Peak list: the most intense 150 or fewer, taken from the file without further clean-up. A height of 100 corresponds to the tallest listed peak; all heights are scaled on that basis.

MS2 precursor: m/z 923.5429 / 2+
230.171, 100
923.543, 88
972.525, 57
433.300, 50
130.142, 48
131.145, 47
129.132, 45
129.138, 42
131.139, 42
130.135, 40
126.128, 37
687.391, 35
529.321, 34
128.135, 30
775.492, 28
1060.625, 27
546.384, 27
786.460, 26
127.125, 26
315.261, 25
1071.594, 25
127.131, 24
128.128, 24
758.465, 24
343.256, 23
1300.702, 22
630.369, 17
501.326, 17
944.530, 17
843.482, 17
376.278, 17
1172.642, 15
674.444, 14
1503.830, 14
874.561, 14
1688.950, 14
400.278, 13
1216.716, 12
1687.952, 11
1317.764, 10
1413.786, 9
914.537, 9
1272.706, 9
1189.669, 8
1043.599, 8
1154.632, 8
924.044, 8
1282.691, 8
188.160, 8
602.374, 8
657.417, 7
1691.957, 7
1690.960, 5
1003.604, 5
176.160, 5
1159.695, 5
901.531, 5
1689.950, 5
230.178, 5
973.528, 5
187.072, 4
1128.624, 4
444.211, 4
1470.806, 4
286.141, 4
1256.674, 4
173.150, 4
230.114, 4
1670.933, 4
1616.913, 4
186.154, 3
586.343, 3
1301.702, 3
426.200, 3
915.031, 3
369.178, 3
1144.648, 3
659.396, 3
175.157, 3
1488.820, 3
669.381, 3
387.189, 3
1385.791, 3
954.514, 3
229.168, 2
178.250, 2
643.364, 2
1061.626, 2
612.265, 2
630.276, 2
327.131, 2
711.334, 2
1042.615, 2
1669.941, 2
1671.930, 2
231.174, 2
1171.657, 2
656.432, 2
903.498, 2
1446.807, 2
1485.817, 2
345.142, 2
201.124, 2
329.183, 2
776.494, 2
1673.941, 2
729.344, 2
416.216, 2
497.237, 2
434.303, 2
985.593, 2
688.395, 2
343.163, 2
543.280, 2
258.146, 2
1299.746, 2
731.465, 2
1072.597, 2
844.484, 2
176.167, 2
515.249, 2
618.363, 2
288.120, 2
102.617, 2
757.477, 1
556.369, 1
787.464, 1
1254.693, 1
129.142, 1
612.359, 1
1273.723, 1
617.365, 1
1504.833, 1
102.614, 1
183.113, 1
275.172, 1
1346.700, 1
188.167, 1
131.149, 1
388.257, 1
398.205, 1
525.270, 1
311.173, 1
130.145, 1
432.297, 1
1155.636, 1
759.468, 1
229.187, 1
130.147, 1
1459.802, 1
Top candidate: [TMT6plex]-IGETGVGEVTQIGK[TMT6plex] [0.99]
PTMs: a TMT 6/10/11-plex tag on the N-terminus and a TMT 6/10/11-plex tag on K14; Error: +5.4 ppm; Matched intensity: 89%; Cleavages seen: 13 of 13; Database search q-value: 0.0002; Organism: Desulfitobacterium hafniense; Neutral mass: 1845.071 Da
Identified fragments:
376.278,y1
433.300,y2
546.384,y3
674.444,y4
775.492,y5
874.561,y6
1003.604,y7
1060.625,y8
1159.695,y9
1216.716,y10
1317.764,y11
1446.807,y12
1503.830,y13
343.256,b1
400.278,b2
529.321,b3
630.369,b4
687.391,b5
786.460,b6
843.482,b7
972.525,b8
1071.594,b9
1172.642,b10
1300.702,b11
1413.786,b12
1470.806,b13
656.432,y4-H2O
657.417,y4-NH3
757.477,y5-H2O
758.465,y5-NH3
985.593,y7-H2O
1042.615,y8-H2O
1043.599,y8-NH3
1299.746,y11-H2O
1485.817,y13-H2O
612.359,b4-H2O
669.381,b5-H2O
954.514,b8-H2O
1154.632,b10-H2O
1282.691,b11-H2O
315.261,a1
501.326,a3
602.374,a4
659.396,a5
944.530,a8
1144.648,a10
1272.706,a11
1385.791,a12
914.537,prec-H2O++
923.543,prec++
183.113,internal VT-H2O
187.072,internal GE
201.124,internal VT
230.114,internal TQ
258.146,internal TGV
286.141,internal VGE
288.120,internal GET
311.173,internal VTQ-H2O
329.183,internal VTQ
343.163,internal GVGE
345.142,internal GETG
387.189,internal ETGV
230.171,cleaved tag
126.128,tag reporter
127.125,tag reporter
127.131,tag reporter
128.128,tag reporter
128.135,tag reporter
129.132,tag reporter
129.138,tag reporter
129.142,tag reporter
130.135,tag reporter
130.142,tag reporter
130.145,tag reporter
130.147,tag reporter
131.139,tag reporter
131.145,tag reporter
131.149,tag reporter
231.174,cleaved tag isotope
434.303,y2 isotope
688.395,b5 isotope
759.468,y5-NH3 isotope
776.494,y5 isotope
787.464,b6 isotope
844.484,b7 isotope
915.031,prec-H2O++ isotope
924.044,prec++ isotope
973.528,b8 isotope
1061.626,y8 isotope
1072.597,b9 isotope
1155.636,b10-H2O isotope
1301.702,b11 isotope
1504.833,y13 isotope

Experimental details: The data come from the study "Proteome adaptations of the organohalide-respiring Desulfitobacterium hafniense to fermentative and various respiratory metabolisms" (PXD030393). The specimen is from Desulfitobacterium hafniense DCB-2. The sample: strain: DCB-2; material: cells; extract: OFF-Gel peptide fraction; fraction: 02. Cleaved with trypsin. The spectra come from Orbitrap Fusion Lumos, and fragmentation was by HCD.